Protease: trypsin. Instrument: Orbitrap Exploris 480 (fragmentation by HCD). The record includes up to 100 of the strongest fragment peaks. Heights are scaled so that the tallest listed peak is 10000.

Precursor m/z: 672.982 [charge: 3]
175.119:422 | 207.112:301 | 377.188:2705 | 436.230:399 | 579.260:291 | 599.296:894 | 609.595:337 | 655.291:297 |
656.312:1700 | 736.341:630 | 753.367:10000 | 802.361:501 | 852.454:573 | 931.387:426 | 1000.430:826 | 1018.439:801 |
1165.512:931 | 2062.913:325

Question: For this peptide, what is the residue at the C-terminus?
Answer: R = arginine.

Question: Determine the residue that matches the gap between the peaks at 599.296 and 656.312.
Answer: It works out to 57.016, which fits glycine (G) (residue mass 57.021).

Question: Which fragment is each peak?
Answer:
* 753.367 = y6
* 377.188 = y6^2+
* 656.312 = y5
* 1165.512 = b10
* 599.296 = y4
* 1000.430 = b9-H2O
* 1018.439 = b9
* 736.341 = y6-NH3
* 802.361 = b7
* 931.387 = b8
* 175.119 = y1
* 436.230 = y3
* 579.260 = PGYNF internal

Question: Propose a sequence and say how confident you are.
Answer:
1. LDDKNTDESFVPGYNFR, probability 99%

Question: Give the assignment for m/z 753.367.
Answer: The annotation at m/z 753.367 is y6, which stands for the last 6 residues (PGYNFR), charge 1+.